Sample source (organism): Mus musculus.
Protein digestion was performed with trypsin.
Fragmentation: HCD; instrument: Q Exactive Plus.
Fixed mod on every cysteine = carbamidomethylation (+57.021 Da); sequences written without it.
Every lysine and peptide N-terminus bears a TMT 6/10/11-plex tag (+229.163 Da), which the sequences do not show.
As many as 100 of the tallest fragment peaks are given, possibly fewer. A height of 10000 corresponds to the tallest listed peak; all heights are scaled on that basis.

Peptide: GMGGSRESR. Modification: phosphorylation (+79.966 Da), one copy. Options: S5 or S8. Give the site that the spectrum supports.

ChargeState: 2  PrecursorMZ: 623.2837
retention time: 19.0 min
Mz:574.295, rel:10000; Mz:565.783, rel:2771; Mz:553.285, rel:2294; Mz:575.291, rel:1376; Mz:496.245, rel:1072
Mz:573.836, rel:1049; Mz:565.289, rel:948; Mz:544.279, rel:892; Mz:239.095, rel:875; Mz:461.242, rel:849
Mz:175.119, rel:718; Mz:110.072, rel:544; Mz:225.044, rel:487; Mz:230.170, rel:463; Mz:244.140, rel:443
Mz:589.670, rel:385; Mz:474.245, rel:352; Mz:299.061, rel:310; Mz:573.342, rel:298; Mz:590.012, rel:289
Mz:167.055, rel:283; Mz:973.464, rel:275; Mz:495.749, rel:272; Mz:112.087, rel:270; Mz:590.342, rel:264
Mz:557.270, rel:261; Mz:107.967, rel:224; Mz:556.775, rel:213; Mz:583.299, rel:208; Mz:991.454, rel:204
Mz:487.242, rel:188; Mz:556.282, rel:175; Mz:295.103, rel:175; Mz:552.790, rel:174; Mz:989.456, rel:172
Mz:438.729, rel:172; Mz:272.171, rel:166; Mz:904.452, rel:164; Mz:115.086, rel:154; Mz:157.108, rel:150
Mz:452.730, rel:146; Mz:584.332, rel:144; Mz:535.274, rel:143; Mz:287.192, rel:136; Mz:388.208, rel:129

The assignment to S8 agrees with b_6²⁺ at 388.208, b_7²⁺ at 452.730 and b_7 at 904.452, while the assignment to S5 does not. S8 is the site: GMGGSRES[Phospho]R.

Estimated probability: 98%
Ion assignments:
175.119  y_1
287.192  b_1
388.208  b_6²⁺
904.452  b_7
452.730  b_7²⁺
157.108  y_1-H2O
244.140  y_2-H3PO4
973.464  b_8-H3PO4
487.242  b_8-H3PO4²⁺
574.295  p-H3PO4²⁺
112.087  immonium R-NH3
230.170  whole tag